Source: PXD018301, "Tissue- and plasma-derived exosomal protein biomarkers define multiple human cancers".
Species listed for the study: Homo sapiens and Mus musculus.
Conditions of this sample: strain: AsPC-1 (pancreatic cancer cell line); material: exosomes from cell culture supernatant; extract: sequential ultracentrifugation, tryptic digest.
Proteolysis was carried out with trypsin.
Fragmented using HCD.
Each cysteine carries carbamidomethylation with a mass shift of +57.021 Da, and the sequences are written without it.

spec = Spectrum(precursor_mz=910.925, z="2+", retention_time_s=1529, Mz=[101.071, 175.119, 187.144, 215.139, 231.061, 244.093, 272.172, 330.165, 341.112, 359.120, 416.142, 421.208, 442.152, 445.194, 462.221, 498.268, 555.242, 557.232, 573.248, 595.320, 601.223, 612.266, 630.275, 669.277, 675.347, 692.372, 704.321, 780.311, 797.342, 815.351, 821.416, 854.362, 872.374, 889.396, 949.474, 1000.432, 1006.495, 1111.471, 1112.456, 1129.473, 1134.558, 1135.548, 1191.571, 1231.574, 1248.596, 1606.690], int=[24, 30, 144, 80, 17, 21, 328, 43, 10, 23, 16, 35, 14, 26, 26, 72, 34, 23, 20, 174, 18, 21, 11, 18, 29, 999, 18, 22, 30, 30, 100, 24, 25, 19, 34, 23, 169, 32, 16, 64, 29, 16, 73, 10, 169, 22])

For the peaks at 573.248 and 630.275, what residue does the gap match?
They sit 57.027 apart, and that matches glycine (G) (residue mass 57.021).

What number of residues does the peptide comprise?
Number of residues: 17.

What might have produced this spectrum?
1) TLDDQGGQGQEPPPEPR, 99%

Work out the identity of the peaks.
101.071: imm Q, 175.119: y1, 187.144: a2, 215.139: b2, 231.061: int DD, 244.093: int DQ, 272.172: y2, 330.165: b3, 359.120: int DDQ, 416.142: int DDQG, 421.208: int EPPP, 445.194: b4, 498.268: y4, 555.242: b5-H2O, 573.248: b5, 595.320: y5, 612.266: b6-H2O, 630.275: b6, 669.277: b7-H2O, 675.347: y6-NH3, 692.372: y6, 797.342: b8-H2O, 815.351: b8, 821.416: y7, 854.362: b9-H2O, 872.374: b9, 949.474: y8, 1000.432: b10, 1006.495: y9, 1111.471: b11-H2O, 1112.456: b11-NH3, 1129.473: b11, 1134.558: y10, 1191.571: y11, 1231.574: y12-NH3, 1248.596: y12

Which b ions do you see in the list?
b2, b3, b4, b5, b6, b8, b9, b10 and b11.

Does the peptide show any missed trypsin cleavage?
None present.

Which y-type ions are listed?
y1, y2, y4, y5, y6, y7, y8, y9, y10, y11 and y12.